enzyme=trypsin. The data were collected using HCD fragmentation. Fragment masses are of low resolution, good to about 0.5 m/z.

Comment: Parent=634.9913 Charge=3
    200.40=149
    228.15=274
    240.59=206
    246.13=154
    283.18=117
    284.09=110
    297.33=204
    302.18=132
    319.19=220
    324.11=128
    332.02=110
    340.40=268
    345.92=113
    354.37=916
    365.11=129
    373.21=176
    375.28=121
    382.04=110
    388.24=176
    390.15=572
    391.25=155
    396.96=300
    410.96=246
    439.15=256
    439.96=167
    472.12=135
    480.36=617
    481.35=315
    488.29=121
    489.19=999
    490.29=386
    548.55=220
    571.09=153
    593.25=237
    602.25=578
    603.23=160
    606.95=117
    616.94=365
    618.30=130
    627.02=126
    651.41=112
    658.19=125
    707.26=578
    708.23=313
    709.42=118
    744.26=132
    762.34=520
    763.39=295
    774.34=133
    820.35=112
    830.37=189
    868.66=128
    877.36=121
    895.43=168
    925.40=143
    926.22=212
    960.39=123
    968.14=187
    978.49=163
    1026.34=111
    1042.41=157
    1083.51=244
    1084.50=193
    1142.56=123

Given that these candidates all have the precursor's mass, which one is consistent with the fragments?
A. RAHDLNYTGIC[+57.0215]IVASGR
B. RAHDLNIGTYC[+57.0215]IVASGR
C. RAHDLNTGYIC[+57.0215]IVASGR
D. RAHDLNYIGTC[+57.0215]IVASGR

Result: B, RAHDLNIGTYC[+57.0215]IVASGR.

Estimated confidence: confident
Identified fragments: 228.15 -> b(2), 240.59 -> b(4) 2+, 297.33 -> b(5) 2+, 319.19 -> y(3), 354.37 -> b(6) 2+, 365.11 -> b(3), 390.15 -> y(4), 391.25 -> y(4) isotope, 410.96 -> b(7) 2+, 439.15 -> b(8) 2+, 489.19 -> y(5), 490.29 -> y(5) isotope, 593.25 -> b(5), 602.25 -> y(6), 603.23 -> y(6) isotope, 651.41 -> b(11) 2+, 707.26 -> b(6), 708.23 -> b(6) isotope, 762.34 -> y(7), 763.39 -> y(7) isotope, 820.35 -> b(7), 877.36 -> b(8), 925.40 -> y(8), 978.49 -> b(9), 1083.51 -> y(10), 1084.50 -> y(10) isotope